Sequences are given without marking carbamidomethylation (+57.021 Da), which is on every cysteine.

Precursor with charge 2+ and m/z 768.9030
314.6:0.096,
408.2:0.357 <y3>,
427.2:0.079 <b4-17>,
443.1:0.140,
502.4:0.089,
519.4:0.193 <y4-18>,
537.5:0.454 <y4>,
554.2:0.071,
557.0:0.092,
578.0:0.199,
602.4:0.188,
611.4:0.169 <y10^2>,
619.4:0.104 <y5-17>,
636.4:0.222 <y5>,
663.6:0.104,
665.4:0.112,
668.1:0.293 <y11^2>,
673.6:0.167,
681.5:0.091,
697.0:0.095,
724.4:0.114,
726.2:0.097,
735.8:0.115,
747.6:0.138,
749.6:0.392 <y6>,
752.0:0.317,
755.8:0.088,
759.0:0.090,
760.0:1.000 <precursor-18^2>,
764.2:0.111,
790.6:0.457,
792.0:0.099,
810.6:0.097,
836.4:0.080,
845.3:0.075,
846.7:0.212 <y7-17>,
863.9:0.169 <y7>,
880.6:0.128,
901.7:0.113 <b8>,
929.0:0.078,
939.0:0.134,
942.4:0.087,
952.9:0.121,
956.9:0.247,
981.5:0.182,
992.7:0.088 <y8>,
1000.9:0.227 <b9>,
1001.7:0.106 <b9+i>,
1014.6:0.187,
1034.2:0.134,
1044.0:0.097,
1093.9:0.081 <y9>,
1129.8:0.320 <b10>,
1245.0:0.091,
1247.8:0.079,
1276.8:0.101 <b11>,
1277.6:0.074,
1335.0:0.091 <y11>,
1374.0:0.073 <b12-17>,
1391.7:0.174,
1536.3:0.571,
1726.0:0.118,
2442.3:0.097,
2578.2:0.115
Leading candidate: AMIQTENIVEFNK (0.99)
PTMs: none
Chemical formula: C67H109N17O22S
Error: +17.0 ppm
Intensity explained: 45%
Cleavages seen: 10 of 12
Protein match: CobQ/CobB/MinD/ParA nucleotide binding domain-containing protein (dnl_53020, A0A975GIX3)
Position in protein: 255-267
Observed mass: 1535.791 Da
Order taken from the database: A1-M2, N12-K13

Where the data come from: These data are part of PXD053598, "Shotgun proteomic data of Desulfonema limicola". Sample organism: Desulfonema limicola str. Jadebusen. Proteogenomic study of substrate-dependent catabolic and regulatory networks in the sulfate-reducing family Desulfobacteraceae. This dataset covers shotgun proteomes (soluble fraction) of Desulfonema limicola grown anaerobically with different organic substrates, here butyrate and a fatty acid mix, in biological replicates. The protease here was trypsin. Data were collected on Bruker Daltonics amaZon series. Fragment tolerance: 0.5 m/z.